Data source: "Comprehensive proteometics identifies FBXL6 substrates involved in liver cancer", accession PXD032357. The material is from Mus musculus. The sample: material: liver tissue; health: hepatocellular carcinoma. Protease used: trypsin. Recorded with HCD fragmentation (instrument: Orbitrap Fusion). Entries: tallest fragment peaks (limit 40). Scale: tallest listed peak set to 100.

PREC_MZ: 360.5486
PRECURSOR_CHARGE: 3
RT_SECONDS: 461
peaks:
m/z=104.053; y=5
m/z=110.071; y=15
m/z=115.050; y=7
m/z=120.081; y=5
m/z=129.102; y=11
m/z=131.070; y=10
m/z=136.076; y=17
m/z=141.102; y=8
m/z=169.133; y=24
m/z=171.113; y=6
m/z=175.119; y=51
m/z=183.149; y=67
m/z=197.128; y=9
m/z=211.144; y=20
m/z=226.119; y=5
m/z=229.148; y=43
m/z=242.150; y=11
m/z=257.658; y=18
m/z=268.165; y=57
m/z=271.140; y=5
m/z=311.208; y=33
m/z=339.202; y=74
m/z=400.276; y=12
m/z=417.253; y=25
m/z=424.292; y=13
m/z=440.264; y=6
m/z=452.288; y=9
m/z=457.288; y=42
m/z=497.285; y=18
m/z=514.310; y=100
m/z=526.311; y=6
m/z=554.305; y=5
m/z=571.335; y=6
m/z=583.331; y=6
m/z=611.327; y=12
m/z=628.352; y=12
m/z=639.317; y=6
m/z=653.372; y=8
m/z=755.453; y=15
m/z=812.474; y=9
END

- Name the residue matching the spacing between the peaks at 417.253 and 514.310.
  The step is 97.057; proline (P) has residue mass 97.053 and matches it.

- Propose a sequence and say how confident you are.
  1. PIGALNPK(+114.04)R, probability 99%

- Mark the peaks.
  171.113: int IG; 175.119: y1; 183.149: a2; 211.144: b2; 242.150: int IGA; 257.658: y3²⁺; 268.165: b3; 311.208: a4; 339.202: b4; 417.253: y2; 424.292: a5; 452.288: b5; 497.285: y3-NH3; 514.310: y3; 611.327: y4-NH3; 628.352: y4; 812.474: y6

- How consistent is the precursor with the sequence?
  Referenced to the computed m/z of 360.5489, the error is -0.7 ppm.